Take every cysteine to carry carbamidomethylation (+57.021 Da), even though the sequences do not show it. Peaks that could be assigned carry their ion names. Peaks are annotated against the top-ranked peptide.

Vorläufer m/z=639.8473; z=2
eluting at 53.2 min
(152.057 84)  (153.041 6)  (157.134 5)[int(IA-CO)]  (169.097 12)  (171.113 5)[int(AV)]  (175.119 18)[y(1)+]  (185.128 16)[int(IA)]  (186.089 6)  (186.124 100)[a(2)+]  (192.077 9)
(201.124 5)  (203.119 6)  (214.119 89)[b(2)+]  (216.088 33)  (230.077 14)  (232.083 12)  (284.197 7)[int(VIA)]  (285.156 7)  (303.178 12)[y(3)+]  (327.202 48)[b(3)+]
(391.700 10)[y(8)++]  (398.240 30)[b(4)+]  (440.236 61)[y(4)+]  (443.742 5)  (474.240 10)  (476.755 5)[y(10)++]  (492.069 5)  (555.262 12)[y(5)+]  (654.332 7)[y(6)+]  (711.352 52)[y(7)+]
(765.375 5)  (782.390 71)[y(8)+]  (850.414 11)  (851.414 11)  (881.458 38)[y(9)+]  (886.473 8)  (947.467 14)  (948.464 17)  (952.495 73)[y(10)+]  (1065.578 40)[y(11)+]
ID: NVIAVAGVDHAGR
Reliability: 0.99
Other candidates: n/a
Calculated mass: 1277.6840 Da
Mass error: -3.1 ppm
Bonds covered: 10 of 12
Precursor neutral mass: 1277.680 Da
Residues whose order the peaks leave open: N1-V2, A11-G12

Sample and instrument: The study covers Alteromonas macleodii and Ruegeria pomeroyi DSS-3. Sample details: strain: DSS-3; material: cells; medium: glucose + acetate. The proteins were cleaved with trypsin. Data acquired on Orbitrap Fusion.